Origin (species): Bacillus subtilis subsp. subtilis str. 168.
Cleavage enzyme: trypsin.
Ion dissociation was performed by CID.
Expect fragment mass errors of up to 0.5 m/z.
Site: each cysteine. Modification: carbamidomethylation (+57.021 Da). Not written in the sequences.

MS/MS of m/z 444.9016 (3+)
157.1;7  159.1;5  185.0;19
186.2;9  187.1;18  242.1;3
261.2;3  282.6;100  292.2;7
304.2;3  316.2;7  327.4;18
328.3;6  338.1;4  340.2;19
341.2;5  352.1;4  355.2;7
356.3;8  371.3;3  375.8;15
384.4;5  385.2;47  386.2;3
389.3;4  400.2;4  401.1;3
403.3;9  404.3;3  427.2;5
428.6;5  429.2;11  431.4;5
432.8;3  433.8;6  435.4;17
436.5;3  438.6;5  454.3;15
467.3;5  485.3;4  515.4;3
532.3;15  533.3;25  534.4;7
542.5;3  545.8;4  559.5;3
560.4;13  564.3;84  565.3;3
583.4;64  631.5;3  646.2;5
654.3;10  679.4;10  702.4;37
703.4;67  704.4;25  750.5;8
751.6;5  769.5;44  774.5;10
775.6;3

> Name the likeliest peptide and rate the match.
RALLEADPEYR, probability 0.99

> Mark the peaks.
157.1 [y1-H2O], 282.6 [y4^2], 292.2 [b5^2], 340.2 [y5^2], 375.8 [y6^2], 385.2 [b7^2], 433.8 [b8^2], 454.3 [b4], 467.3 [y3], 564.3 [y4], 565.3 [y4 13C], 583.4 [b5], 654.3 [b6], 679.4 [y5], 750.5 [y6], 751.6 [y6 13C], 769.5 [b7]

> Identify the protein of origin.
Small ribosomal subunit protein uS9 (rpsI, P21470), residues 85 to 95.

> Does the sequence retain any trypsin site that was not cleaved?
1 missed: after R1.

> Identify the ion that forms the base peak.
The annotation at m/z 282.6 is y4^2, which stands for the last 4 residues (PEYR), charge 2+.